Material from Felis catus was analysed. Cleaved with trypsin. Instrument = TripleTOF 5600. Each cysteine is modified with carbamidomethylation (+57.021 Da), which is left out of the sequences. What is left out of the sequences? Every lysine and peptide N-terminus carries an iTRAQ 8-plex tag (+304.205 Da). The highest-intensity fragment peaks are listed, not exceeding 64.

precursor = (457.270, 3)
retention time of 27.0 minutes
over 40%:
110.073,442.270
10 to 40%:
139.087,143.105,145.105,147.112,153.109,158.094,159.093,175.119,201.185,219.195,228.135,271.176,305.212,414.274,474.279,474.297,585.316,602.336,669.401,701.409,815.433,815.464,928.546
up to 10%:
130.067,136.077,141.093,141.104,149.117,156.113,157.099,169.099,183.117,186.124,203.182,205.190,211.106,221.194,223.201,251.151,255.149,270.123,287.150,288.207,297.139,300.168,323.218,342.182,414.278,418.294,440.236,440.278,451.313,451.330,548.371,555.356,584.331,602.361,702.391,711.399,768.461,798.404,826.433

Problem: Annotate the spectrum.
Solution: {"175.12": "y1 +R", "288.21": "y2 +L", "474.28": "y3 +W", "602.34": "y4 +Q", "701.41": "y5 +V", "815.46": "y6 +N", "928.55": "y7 +L", "442.27": "b1 +H", "555.36": "b2 +L", "669.40": "b3 +N", "768.46": "b4 +V", "158.09": "y1-NH3", "271.18": "y2-NH3", "584.33": "y4-H2O", "585.32": "y4-NH3", "414.28": "a1", "228.14": "int. LN", "110.07": "imm(H)", "159.09": "imm(W)", "305.21": "whole tag"}

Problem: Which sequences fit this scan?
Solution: HLNVQWLR
Conf.: near certain

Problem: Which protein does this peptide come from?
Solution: ATP-binding cassette carrier B1 (ABCB1, D2KKF0), residues 1103 to 1110 (not unique: other genes encoding it, 1).